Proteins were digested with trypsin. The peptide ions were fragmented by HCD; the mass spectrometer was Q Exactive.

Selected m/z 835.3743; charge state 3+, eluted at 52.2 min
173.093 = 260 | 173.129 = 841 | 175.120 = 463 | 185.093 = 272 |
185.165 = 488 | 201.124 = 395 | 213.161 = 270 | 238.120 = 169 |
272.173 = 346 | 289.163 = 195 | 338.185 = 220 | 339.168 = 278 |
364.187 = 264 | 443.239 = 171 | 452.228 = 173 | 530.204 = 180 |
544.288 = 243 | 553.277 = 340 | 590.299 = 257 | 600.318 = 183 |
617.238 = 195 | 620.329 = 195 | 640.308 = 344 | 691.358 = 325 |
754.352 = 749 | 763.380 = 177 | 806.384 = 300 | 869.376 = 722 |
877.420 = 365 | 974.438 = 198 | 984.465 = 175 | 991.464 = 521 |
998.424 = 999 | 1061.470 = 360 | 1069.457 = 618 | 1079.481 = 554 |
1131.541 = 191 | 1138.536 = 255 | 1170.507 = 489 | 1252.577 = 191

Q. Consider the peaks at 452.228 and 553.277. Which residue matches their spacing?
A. That is a gap of 101.049, so it matches threonine (T) (residue mass 101.048).

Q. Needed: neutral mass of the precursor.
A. 2503.101 Da. Working: subtract the proton mass 1.00728 from the m/z, then multiply by 3.

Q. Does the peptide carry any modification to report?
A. None to report.

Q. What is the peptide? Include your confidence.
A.
1) SIYVHYNDSPSATAEDNSTNYR - very strong, 99%

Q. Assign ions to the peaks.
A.
173.093 int AT
173.129 a2
175.120 y1
185.093 int SP
201.124 b2
338.185 y2
364.187 b3
452.228 y3
530.204 int HYND
553.277 y4
600.318 b5
640.308 y5
754.352 y6
763.380 b6
869.376 y7
877.420 b7
974.438 b8-H2O
998.424 y8
1061.470 b9-H2O
1069.457 y9
1079.481 b9
1170.507 y10